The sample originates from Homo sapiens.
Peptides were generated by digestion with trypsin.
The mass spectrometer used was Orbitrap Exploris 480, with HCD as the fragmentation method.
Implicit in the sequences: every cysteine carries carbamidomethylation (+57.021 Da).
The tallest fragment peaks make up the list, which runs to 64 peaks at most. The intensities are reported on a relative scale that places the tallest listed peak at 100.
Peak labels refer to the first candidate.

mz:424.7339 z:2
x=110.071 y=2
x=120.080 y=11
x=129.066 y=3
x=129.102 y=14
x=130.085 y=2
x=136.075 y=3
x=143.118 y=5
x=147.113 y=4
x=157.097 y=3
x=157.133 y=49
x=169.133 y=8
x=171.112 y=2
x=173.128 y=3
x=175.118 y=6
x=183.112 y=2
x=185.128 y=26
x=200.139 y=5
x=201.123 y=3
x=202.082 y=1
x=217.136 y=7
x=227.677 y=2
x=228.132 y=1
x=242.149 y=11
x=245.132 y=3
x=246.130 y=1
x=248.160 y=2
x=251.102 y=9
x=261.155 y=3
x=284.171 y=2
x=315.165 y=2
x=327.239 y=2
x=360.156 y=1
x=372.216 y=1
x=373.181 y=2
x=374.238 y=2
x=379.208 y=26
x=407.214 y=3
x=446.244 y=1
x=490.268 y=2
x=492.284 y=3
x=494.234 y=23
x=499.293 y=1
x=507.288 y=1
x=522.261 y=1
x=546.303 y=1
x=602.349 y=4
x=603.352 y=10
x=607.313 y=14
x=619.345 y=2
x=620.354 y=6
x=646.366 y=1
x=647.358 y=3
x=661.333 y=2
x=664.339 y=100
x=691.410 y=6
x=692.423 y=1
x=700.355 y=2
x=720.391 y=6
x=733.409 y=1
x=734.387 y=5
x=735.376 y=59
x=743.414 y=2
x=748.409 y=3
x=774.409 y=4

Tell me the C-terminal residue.
Arginine, R.

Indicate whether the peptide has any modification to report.
None to report.

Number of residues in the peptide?
8 residues long.

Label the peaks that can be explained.
mz,ion
120.080,imm(F)
129.066,AG internal
143.118,GL-CO internal
157.133,a2
171.112,GL internal
175.118,y1
185.128,b2
242.149,b3
379.208,y3
494.234,y4
607.313,y5
664.339,y6
735.376,y7

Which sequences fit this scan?
LAGLDGFR
Confidence in the match: near certain
Not ruled out: none in contention

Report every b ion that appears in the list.
b2 and b3.

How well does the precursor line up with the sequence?
The mass error is -2.3 ppm, as the calculated m/z is 424.7349.

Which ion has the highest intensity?
You are looking at y6 at m/z 664.339, which corresponds to the last 6 residues (GLDGFR), charge 1+.

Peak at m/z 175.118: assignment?
The peak at m/z 175.118 comes from y1, that is, the last residue (R), charge 1+.